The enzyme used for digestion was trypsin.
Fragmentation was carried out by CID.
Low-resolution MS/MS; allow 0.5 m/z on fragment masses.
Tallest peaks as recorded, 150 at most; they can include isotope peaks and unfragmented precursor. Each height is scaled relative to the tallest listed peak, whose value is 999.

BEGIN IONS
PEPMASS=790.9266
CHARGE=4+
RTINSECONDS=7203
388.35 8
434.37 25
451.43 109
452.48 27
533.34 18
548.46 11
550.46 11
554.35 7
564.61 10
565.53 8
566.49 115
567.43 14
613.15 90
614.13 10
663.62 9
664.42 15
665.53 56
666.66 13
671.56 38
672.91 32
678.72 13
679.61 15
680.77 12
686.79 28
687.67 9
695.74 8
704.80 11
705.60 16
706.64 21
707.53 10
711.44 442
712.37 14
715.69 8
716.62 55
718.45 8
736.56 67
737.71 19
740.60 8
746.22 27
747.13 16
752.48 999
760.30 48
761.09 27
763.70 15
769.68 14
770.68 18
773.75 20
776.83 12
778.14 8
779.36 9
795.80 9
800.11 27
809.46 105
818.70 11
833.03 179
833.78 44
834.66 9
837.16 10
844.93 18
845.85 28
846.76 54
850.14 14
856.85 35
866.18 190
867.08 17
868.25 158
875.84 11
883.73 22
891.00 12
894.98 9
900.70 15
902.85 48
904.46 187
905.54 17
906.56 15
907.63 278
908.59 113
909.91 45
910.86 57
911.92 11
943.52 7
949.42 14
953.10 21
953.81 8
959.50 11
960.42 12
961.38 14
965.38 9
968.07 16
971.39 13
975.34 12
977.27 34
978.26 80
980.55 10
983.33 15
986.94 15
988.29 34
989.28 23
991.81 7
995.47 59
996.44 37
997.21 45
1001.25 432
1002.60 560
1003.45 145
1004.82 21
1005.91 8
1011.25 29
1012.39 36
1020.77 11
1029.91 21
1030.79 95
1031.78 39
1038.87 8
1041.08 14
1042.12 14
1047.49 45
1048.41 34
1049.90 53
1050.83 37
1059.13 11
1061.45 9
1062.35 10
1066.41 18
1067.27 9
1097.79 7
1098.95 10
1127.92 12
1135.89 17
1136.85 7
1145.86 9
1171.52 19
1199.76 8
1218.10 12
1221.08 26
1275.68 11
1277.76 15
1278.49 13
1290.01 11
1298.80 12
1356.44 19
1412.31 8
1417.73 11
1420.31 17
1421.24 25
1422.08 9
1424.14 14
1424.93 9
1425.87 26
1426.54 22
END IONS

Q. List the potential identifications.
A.
- [TMTpro]-EVMQDYRDELK[TMTpro]DFFAVDK[TMTpro]	firm

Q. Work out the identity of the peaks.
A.
- y13 3+, 752.48
- b12 3+, 711.44
- b5, 907.63
- b16 3+, 866.18
- b15 3+, 833.03
- y2, 566.49
- b5 isotope, 908.59
- y1, 451.43
- b14 3+, 809.46
- y6, 1030.79
- y4, 736.56
- y10 2+, 910.86
- y3, 665.53
- y6 isotope, 1031.78
- b8 2+, 671.56
- y1 isotope, 452.48
- y5, 883.73
- y4 isotope, 737.71
- y2 isotope, 567.43
- y3 isotope, 666.66

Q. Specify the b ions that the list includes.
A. b5, b8, b12, b14, b15 and b16.

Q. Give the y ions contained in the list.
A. y1, y2, y3, y4, y5, y6, y10 and y13.